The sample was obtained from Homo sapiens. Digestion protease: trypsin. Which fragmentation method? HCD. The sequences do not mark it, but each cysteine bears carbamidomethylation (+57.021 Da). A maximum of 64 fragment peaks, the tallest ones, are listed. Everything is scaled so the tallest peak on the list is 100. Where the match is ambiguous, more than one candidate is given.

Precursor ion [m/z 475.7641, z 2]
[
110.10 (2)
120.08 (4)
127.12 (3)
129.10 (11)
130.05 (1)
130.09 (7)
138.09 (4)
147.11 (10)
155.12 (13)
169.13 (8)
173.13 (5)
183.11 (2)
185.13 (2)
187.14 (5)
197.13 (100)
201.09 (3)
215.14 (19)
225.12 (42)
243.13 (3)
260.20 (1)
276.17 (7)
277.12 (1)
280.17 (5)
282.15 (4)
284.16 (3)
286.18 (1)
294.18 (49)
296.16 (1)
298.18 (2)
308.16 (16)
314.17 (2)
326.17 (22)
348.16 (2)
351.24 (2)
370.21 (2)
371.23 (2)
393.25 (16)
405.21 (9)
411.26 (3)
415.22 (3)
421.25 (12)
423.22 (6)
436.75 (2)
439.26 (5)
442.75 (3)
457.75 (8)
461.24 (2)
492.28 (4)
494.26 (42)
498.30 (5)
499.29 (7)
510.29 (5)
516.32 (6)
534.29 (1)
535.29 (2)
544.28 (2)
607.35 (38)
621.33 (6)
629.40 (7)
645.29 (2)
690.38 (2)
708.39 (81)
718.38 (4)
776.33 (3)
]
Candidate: (ac)-SLTIAEFK (near certain)
Modifications: acetylation on the N-terminus
Monoisotopic mass: 949.5120 Da
Mass error: +1.7 ppm
Backbone bonds with an ion: 7 of 7
Order not shown by the fragments: none
Fragment annotation:
120.08 imm F
129.10 y1-18
130.05 b1
130.09 y1-17
147.11 y1
185.13 int. IA
201.09 int. AE
215.14 a2
225.12 b2-18
243.13 b2
276.17 y2-18
277.12 int. EF
286.18 int. TIA
294.18 y2
296.16 int. IAE-18
314.17 int. IAE
326.17 b3-18
348.16 int. AEF
405.21 y3-18
415.22 int. TIAE
423.22 y3
439.26 b4-18
461.24 int. IAEF
494.26 y4
510.29 b5-18
607.35 y5
690.38 y6-18
708.39 y6